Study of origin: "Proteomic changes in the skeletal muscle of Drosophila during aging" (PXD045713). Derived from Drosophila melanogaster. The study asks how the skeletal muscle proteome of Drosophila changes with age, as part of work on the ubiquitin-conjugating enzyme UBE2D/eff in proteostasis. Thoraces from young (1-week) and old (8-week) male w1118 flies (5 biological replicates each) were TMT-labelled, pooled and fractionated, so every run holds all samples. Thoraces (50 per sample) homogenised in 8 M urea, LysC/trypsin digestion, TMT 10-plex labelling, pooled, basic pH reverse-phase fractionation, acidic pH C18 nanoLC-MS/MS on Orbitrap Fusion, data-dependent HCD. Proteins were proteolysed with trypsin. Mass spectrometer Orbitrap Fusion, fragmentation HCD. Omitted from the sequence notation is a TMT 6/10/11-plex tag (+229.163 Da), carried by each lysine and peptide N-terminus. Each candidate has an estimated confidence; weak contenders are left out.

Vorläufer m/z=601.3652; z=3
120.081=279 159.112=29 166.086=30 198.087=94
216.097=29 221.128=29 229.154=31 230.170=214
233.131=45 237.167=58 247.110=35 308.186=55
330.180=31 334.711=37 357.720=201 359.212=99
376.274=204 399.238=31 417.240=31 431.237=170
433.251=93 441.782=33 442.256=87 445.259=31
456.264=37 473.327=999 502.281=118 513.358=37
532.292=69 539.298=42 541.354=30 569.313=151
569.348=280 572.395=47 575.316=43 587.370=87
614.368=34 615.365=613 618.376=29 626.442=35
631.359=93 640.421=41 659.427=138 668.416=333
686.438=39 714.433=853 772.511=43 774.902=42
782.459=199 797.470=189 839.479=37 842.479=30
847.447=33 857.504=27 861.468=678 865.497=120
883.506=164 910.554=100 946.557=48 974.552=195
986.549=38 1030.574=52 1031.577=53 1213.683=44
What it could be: {"EPLVNTFISVPK": "99%"}
Calculated mass: 1801.0755 Da
Backbone bonds with an ion: 11 of 11
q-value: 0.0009
Source protein: Trafficking protein particle complex subunit 5 (Trs31, Q7K2Q8)
Protein positions: 127-138
Species: Drosophila melanogaster
Precursor neutral mass: 1801.074 Da
Assigned peaks: 120.081 is imm. F, 230.170 is whole tag, 237.167 is y2++, 359.212 is b1, 376.274 is y1, 456.264 is b2, 473.327 is y2, 541.354 is a3, 569.348 is b3, 572.395 is y3, 640.421 is a4, 659.427 is y4, 668.416 is b4, 772.511 is y5, 782.459 is b5, 865.497 is b6-H2O, 883.506 is b6, 1030.574 is b7, 1031.577 is b7 iso1